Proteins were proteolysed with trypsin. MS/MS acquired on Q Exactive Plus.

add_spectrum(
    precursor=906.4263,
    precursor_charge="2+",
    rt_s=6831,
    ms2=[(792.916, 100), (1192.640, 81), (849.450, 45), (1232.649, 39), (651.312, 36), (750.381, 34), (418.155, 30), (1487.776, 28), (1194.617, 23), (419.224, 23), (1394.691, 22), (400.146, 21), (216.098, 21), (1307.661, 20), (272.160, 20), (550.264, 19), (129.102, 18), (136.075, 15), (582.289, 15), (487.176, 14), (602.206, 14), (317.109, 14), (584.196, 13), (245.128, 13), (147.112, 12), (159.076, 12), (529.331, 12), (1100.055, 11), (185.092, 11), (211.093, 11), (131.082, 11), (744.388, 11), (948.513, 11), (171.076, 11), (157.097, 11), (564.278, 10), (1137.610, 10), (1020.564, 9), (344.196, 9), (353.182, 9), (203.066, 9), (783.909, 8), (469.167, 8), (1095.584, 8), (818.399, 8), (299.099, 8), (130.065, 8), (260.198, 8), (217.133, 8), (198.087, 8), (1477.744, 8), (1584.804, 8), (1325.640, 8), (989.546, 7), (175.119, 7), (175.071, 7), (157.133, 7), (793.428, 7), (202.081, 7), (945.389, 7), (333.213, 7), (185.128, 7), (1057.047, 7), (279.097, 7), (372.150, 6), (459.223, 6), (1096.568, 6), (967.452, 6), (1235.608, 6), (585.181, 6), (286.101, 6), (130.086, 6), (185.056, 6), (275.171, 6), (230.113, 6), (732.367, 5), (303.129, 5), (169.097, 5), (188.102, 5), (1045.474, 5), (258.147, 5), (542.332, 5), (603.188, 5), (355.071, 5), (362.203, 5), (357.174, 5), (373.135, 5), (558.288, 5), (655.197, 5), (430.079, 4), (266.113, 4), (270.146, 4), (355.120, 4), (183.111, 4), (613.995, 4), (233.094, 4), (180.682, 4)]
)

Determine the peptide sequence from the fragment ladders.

Given a precursor m/z of 906.4263 and a charge of 2+, the neutral mass equals 1810.838 Da.

Reading the y ions from the C-terminus, with water plus a proton (19.018) as the start:
y1 147.112: +128.094 = K
y2 275.171: +128.059 = Q
y3 362.203: +87.032 = S
y4 419.224: +57.021 = G
y5 550.264: +131.040 = M
y6 651.312: +101.048 = T
y7 750.381: +99.069 = V
y8 849.450: +99.069 = V
y9 948.513: +99.063 = V
y10 1095.584: +147.071 = F
y11 1192.640: +97.056 = P
y12 1307.661: +115.021 = D
y13 1394.691: +87.030 = S
MH+ - last y ion: 417.15 = a gap, left open

Start at 1.007 (a proton) and follow the b series from the N-terminus:
b2 203.066: +202.059 = maybe A + M, or C + V, or D + S; order not shown
b3 317.109: +114.043 = N
b4 418.155: +101.046 = T

Reading, N- to C-terminus: [gap 202.059]NTSDPFVVVTMGSQK (unresolved stretches are given as masses).

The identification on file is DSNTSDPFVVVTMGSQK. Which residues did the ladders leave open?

DS accounts for the 202.059 gap (calc. 202.059).
Calculated mass 1810.841 Da; observed 1810.838 Da.

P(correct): 99%
Fragment assignments:
- y11, 1192.640
- y8, 849.450
- y6, 651.312
- y7, 750.381
- b4, 418.155
- y4, 419.224
- y13, 1394.691
- b4-H2O, 400.146
- internal-NT, 216.098
- y12, 1307.661
- y5, 550.264
- y1-H2O, 129.102
- b5-H2O, 487.176
- b6-H2O, 602.206
- b3, 317.109
- internal-PF, 245.128
- y1, 147.112
- y9, 948.513
- y3-H2O, 344.196
- b2, 203.066
- y10, 1095.584
- b3-H2O, 299.099
- internal-PF-CO, 217.133
- internal-NT-H2O, 198.087
- y14-H2O, 1477.744
- a2, 175.071
- internal-SN, 202.081
- b9-H2O, 945.389
- internal-DPFV, 459.223
- y1-NH3, 130.086
- b2-H2O, 185.056
- y2, 275.171
- y7-H2O, 732.367
- internal-SNT, 303.129
- internal-NT-CO, 188.102
- y2-NH3, 258.147
- internal-PFVVV, 542.332
- b6-NH3, 603.188
- y3, 362.203
- internal-TM, 233.094